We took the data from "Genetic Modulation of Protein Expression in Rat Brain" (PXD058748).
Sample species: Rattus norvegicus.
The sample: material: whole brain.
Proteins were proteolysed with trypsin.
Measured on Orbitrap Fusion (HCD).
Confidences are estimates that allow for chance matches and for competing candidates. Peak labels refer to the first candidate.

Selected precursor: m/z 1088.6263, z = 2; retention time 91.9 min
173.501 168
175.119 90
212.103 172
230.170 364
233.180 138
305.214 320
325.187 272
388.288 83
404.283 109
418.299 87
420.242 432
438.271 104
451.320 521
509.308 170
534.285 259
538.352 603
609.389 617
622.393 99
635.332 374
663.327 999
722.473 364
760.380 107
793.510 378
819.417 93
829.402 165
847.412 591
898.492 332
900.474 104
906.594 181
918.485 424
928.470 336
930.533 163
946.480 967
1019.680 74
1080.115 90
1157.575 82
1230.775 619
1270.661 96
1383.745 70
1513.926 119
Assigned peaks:
451.32 y1 +K[TMTpro]
538.35 y2 +S
609.39 y3 +A
722.47 y4 +L
793.51 y5 +A
906.59 y6 +L
1019.68 y7 +L
1230.78 y9 +PN
1513.93 y12 +PSV
420.24 b1 +[TMTpro]-D
534.29 b2 +N
663.33 b3 +E
760.38 b4 +P
847.41 b5 +S
946.48 b6 +V
1157.58 b8 +PN
1270.66 b9 +L
1383.75 b10 +L
829.40 b5-H2O
928.47 b6-H2O
635.33 a3
819.42 a5
918.49 a6
1080.12 precursor-NH3++
212.10 PN internal
325.19 PNL internal
438.27 PNLL internal
509.31 PNLLA internal
622.39 PNLLAL internal
305.21 tag ion
Possible peptides:
#1 [TMTpro]-DNEPSVPNLLALASK[TMTpro] [0.99]
Elemental formula: C84[13C]14H164N20[15N]4O30
Monoisotopic mass: 2175.2396 Da
Mass error: -0.7 ppm
Bonds covered: 13 of 14
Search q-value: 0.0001
Observed mass: 2175.238 Da
Order taken from the database: P7-N8